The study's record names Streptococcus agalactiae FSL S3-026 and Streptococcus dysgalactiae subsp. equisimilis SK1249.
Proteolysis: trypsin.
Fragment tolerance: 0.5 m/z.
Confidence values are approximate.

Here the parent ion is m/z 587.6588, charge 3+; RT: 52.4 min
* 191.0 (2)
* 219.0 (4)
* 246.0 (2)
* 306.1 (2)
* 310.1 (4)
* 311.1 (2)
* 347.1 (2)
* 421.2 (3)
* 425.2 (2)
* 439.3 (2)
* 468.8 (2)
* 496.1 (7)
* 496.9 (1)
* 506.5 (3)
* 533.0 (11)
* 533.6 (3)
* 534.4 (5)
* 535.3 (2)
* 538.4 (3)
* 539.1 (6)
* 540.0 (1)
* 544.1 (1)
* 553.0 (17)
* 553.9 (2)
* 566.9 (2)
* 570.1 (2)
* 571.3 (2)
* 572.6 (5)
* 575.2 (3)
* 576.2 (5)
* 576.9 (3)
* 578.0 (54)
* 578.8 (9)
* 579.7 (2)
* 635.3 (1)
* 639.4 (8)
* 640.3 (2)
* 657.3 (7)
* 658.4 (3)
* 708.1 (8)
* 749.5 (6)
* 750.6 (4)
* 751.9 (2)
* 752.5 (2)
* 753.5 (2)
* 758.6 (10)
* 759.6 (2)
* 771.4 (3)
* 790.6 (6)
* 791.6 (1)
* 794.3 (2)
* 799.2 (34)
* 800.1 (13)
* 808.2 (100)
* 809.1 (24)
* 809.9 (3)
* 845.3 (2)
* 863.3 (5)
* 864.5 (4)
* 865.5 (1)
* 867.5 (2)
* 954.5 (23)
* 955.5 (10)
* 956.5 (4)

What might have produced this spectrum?
1. AITHAVGVQLNPNVTVQ	99%

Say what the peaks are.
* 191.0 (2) unknown
* 219.0 (4) unknown
* 246.0 (2) unknown
* 306.1 (2) unknown
* 310.1 (4) unknown
* 311.1 (2) unknown
* 347.1 (2) y3
* 421.2 (3) unknown
* 425.2 (2) unknown
* 439.3 (2) unknown
* 468.8 (2) unknown
* 496.1 (7) b10^2
* 496.9 (1) unknown
* 506.5 (3) unknown
* 533.0 (11) unknown
* 533.6 (3) unknown
* 534.4 (5) unknown
* 535.3 (2) unknown
* 538.4 (3) unknown
* 539.1 (6) unknown
* 540.0 (1) unknown
* 544.1 (1) unknown
* 553.0 (17) b11^2
* 553.9 (2) unknown
* 566.9 (2) unknown
* 570.1 (2) unknown
* 571.3 (2) unknown
* 572.6 (5) unknown
* 575.2 (3) b6-H2O
* 576.2 (5) unknown
* 576.9 (3) unknown
* 578.0 (54) unknown
* 578.8 (9) unknown
* 579.7 (2) unknown
* 635.3 (1) unknown
* 639.4 (8) y6-H2O
* 640.3 (2) unknown
* 657.3 (7) y6
* 658.4 (3) unknown
* 708.1 (8) b14^2
* 749.5 (6) unknown
* 750.6 (4) unknown
* 751.9 (2) unknown
* 752.5 (2) unknown
* 753.5 (2) unknown
* 758.6 (10) b15^2
* 759.6 (2) unknown
* 771.4 (3) y7
* 790.6 (6) unknown
* 791.6 (1) unknown
* 794.3 (2) unknown
* 799.2 (34) b16-H2O^2
* 800.1 (13) unknown
* 808.2 (100) b16^2
* 809.1 (24) unknown
* 809.9 (3) unknown
* 845.3 (2) unknown
* 863.3 (5) unknown
* 864.5 (4) unknown
* 865.5 (1) unknown
* 867.5 (2) unknown
* 954.5 (23) unknown
* 955.5 (10) unknown
* 956.5 (4) unknown

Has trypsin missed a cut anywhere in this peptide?
There are none.